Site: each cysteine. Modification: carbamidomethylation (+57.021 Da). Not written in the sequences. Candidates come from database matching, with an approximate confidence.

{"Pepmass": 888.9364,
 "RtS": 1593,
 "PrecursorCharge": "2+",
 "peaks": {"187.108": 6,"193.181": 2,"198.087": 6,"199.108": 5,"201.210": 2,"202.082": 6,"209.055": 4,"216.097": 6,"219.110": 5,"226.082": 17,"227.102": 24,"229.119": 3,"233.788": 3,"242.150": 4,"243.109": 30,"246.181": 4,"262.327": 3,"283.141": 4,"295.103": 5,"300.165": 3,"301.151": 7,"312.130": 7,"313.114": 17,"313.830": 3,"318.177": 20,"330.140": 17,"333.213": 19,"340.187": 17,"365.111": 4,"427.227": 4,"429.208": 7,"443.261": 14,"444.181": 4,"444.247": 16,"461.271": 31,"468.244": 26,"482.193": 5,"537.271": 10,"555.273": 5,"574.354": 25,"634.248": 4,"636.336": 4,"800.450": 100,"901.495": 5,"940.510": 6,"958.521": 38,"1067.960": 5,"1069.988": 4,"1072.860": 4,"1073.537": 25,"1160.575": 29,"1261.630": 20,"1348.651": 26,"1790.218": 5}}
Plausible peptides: {"VSNQSTSDGTPEIQSVK": "secure, 99%"}
Theoretical neutral mass: 1775.8537 Da | Error: +2.5 ppm | Share of listed intensity explained: 81% | Bonds covered: 13 of 16 | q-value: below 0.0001 | Protein: Radial spoke head protein 9 homolog (LMXM_32_2500, E9B489) | Species: Leishmania mexicana
Assigned peaks: 800.450 -> y7 | 958.521 -> y9 | 461.271 -> y4 | 243.109 -> int(NQ) | 1160.575 -> y11 | 1348.651 -> y13 | 468.244 -> int(PEIQ) | 574.354 -> y5 | 1073.537 -> y10 | 227.102 -> int(PE) | 1261.630 -> y12 | 333.213 -> y3 | 340.187 -> int(PEI) | 330.140 -> int(SNQ) | 444.247 -> y4-17 | 443.261 -> y4-18 | 537.271 -> y10(2+) | 301.151 -> b3 | 429.208 -> b4 | 312.130 -> int(SNQ-18) | 187.108 -> b2 | 940.510 -> y9-18 | 216.097 -> int(QS) | 202.082 -> int(SN) | 198.087 -> int(QS-18) | 901.495 -> y8 | 199.108 -> int(TP) | 555.273 -> int(PEIQS) | 242.150 -> int(IQ) | 283.141 -> b3-18 | 246.181 -> y2

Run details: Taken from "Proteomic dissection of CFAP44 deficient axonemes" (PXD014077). The specimen is from Leishmania mexicana MHOM/GT/2001/U1103. Conditions of this sample: strain: MHOM/GT/2001/U1103 Cas9 T7; material: flagellar skeletons (axonemes) of promastigotes; genotype: parental (Cas9 T7); extract: detergent- and salt-insoluble flagellar skeleton fraction. The proteins underwent trypsin digestion. Acquired on Q Exactive with HCD.